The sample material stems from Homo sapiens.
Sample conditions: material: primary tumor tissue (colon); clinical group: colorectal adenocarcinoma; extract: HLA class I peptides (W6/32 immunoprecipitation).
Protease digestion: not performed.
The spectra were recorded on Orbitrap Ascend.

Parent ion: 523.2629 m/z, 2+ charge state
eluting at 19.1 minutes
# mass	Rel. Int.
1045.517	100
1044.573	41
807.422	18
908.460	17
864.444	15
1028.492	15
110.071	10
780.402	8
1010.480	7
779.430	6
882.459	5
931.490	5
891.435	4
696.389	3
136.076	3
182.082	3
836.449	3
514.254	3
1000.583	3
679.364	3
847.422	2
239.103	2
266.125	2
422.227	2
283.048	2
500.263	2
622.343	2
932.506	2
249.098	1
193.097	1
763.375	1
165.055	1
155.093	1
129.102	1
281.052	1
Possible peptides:
1. HQRLSGQGY	secure
Modified residues: none
Elemental formula: C44H68N16O14
Calculated monoisotopic mass: 1044.5101 Da
Error: +1.1 ppm
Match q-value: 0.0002
Protein: Serine palmitoyltransferase 1 (SPTLC1, O15269)
Species: Homo sapiens
Neutral mass: 1044.511 Da
Residues the ladder does not order: L4-S5
Ion assignments:
immonium H: 110.07
immonium Y: 136.08
y(1): 182.08
y(2): 239.10
b(2)-NH3: 249.10
b(2): 266.13
b(3): 422.23
precursor-H2O++: 514.25
b(5): 622.34
b(6): 679.36
y(7)-NH3: 763.38
a(7): 779.43
y(7): 780.40
b(7): 807.42
a(8): 836.45
b(8)-NH3: 847.42
b(8): 864.44
y(8)-NH3: 891.44
y(8): 908.46
precursor: 1045.52